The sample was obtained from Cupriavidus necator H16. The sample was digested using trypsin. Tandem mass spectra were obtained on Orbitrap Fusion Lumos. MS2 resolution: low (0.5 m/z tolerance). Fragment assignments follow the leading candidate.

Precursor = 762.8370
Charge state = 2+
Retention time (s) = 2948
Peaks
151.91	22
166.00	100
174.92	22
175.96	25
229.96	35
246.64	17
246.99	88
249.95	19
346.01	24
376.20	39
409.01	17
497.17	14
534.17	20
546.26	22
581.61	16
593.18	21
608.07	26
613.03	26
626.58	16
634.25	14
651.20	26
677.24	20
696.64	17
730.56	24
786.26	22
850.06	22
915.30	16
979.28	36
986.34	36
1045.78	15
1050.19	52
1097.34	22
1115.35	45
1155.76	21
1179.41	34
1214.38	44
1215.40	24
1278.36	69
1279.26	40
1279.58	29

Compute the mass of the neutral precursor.
Computed: 1523.659 Da. Method: (m/z − 1.00728) × 2.

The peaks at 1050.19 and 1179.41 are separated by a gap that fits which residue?
Gap of 129.22 observed, consistent with residue mass 129.04 for glutamate (E).

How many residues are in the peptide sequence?
Length: 13 residues.

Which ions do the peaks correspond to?
174.92 is y1 +R | 651.20 is y5 | 850.06 is y7 +QA | 979.28 is y8 +E | 1050.19 is y9 +A | 1179.41 is y10 +E | 1278.36 is y11 +V | 246.99 is b2 +VM[Oxidation] | 346.01 is b3 +V | 546.26 is b5 +EA | 634.25 is y5-NH3 | 786.26 is b7-NH3 | 986.34 is b9-NH3 | 1279.26 is y11 M+1

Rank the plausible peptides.
VM[Oxidation]VEAEQAEM[Oxidation]AER, 0.99

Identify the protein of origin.
Phosphoglucosamine mutase (glmM, Q0K8Y7), residues 424 to 436.

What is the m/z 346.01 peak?
That's b3 at m/z 346.01, in other words the first 3 residues (VMV), charge 1+.